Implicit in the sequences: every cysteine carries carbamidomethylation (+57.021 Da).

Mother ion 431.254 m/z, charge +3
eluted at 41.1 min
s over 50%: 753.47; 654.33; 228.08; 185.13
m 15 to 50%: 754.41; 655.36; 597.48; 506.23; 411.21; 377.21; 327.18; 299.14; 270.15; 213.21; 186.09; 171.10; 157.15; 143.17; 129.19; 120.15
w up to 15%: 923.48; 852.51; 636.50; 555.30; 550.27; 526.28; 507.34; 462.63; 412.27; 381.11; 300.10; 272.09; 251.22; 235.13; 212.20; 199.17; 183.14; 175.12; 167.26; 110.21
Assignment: VIGVAVVGADHVR, confident, 99%
Modifications: none | Elemental formula: C57H98N18O16 | Monoisotopic mass: 1290.7408 Da | Share of listed intensity explained: 59% | Bond coverage: 10 of 12 | Measured neutral mass: 1290.740 Da
Fragment ions: y1+ at 175.12 | y3+ at 411.21 | y4+ at 526.28 | y5++ at 299.14 | y6+ at 654.33 | y7+ at 753.47 | y7++ at 377.21 | y8+ at 852.51 | y9+ at 923.48 | y9++ at 462.63 | b2+ at 213.21 | b3+ at 270.15 | y1-H2O+ at 157.15 | b12-H2O++ at 550.27 | a2+ at 185.13 | imm. H at 110.21 | y3+ isotope at 412.27 | y6+ isotope at 655.36 | y7+ isotope at 754.41

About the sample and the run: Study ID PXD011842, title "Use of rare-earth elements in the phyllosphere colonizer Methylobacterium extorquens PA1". Source species: Methylorubrum extorquens PA1. Protease: trypsin. Note that the data were acquired on Orbitrap Fusion with HCD fragmentation. Low-resolution MS/MS; allow 0.5 m/z on fragment masses.